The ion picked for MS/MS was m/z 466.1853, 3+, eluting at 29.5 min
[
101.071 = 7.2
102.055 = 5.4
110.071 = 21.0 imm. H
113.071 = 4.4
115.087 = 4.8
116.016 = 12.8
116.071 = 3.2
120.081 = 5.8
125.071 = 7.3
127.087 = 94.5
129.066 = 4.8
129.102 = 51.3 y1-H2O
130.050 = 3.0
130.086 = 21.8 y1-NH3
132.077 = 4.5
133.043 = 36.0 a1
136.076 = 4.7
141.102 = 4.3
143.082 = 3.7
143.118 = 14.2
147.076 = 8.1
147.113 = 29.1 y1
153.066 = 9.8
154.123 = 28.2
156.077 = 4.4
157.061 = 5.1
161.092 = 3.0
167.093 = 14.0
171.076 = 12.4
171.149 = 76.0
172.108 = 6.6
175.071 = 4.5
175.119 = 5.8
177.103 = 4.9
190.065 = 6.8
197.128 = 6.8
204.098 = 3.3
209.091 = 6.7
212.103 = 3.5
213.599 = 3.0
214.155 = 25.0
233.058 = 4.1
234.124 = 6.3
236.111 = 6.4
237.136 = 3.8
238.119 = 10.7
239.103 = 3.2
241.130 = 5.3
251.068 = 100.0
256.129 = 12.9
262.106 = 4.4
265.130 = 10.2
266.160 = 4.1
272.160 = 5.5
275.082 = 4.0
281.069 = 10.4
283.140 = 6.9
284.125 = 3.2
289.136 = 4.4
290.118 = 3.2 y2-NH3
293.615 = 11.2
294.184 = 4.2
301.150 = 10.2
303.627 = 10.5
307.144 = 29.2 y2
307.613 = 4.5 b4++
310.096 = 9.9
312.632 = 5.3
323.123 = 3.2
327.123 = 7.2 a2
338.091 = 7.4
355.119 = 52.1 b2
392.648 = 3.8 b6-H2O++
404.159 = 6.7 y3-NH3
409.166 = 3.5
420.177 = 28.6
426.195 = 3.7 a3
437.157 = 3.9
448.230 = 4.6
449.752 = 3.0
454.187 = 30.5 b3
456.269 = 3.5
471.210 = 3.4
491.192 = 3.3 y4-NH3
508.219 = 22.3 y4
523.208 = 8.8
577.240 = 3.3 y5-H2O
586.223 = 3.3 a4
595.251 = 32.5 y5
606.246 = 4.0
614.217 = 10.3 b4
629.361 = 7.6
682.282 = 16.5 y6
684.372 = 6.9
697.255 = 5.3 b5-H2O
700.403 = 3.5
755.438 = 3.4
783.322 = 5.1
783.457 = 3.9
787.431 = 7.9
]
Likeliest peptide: C[Carbamidomethyl]H[Carbamidomethyl]VC[Carbamidomethyl]TSSSNC[Carbamidomethyl]K
Posterior probability: 45%
Runners-up: [Carbamidomethyl]-C[Carbamidomethyl]HVC[Carbamidomethyl]TSSSNC[Carbamidomethyl]K - 45%
Too few site-determining ions to place the modification firmly.
From protein: Lymphocyte antigen 6D (LY6D, Q14210) | Position in protein: 23-33 | Species: Homo sapiens

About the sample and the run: Sample source (organism): Homo sapiens. The study evaluates tape stripping of the stratum corneum as a non-invasive way to profile the skin proteome in actinic keratosis. Tape strips from lesional and normal skin of five patients were analysed by label-free LC-MS/MS, each in two technical replicate injections. Sample details: material: skin stratum corneum (tape strip); clinical group: actinic keratosis lesion. The proteins underwent trypsin digestion. Acquired on Q Exactive with HCD.